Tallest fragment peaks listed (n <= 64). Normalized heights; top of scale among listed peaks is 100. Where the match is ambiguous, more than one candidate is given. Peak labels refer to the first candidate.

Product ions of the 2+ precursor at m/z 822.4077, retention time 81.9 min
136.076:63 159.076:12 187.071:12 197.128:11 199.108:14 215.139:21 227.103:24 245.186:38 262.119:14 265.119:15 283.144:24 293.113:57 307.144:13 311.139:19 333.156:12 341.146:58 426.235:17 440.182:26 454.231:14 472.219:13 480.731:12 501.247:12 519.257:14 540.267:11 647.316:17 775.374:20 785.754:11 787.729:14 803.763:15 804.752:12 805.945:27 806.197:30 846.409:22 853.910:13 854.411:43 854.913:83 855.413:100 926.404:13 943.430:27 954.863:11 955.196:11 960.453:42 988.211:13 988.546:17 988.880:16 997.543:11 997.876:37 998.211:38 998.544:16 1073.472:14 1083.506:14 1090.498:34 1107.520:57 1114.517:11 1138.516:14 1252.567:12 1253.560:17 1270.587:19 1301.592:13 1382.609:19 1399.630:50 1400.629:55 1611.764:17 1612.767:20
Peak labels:
245.186 → y(2)+ +IL
262.119 → b(2)+ +FN
519.257 → b(4)+ +KE
647.316 → b(5)+ +Q
775.374 → b(6)+ +Q
960.453 → b(8)+ +NA
480.731 → b(8)++
1107.520 → b(9)+ +F
1270.587 → b(10)+ +Y
1399.630 → b(11)+ +E
501.247 → b(4)-H2O+
943.430 → b(8)-NH3+
472.219 → b(8)-NH3++
1090.498 → b(9)-NH3+
1252.567 → b(10)-H2O+
1253.560 → b(10)-NH3+
1382.609 → b(11)-NH3+
333.156 → internal NAF
440.182 → internal FYE
136.076 → imm(Y)
1400.629 → b(11)+ 13C
What it could be:
1. FNKEQQNAFYEIL (confidence 98%)
PTMs: none
Chemical formula: C76H110N18O23
From protein: Immunoglobulin G-binding protein A (spa, P38507)
Peptide ends: one end was not made by the enzyme

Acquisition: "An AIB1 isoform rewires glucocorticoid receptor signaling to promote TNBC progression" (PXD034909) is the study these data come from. Derived from Homo sapiens. The protein sample was treated with trypsin for digestion. Acquisition: HCD on Orbitrap Fusion Lumos.